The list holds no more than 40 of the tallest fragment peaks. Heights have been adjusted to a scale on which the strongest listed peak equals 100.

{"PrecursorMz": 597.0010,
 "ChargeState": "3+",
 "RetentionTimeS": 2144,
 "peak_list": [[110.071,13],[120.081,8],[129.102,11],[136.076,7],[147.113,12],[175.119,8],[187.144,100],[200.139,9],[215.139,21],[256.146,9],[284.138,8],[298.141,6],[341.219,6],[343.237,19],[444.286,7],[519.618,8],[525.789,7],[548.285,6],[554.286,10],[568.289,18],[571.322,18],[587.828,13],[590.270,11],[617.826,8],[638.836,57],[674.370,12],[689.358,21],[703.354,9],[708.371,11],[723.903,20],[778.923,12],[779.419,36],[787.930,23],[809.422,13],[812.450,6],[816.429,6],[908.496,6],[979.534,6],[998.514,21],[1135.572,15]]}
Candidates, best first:
1. TLQVLVHGEGPDVTPVK (0.99)
Modifications: none; Chemical formula: C80H133N21O25; Error: +1.7 ppm; Backbone bonds with an ion: 10 of 16; Neutral mass: 1787.981 Da
Fragment annotation:
110.071  H immonium
129.102  y1-H2O
147.113  y1
187.144  a2
215.139  b2
341.219  int(LQV)
343.237  y3
444.286  y4
568.289  y11(2+)
617.826  y12(2+)
674.370  y13(2+)
723.903  y14(2+)
778.923  y15-H2O(2+)
779.419  y15-NH3(2+)
787.930  y15(2+)
812.450  y8
998.514  y10
1135.572  y11

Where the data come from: The sample material stems from Scophthalmus maximus. Recorded for this sample: material: liver lipid droplets; time: 48 hours post-injection; treatment: PBS injection (control). Digestion was done with trypsin. These are HCD spectra acquired on Q Exactive HF.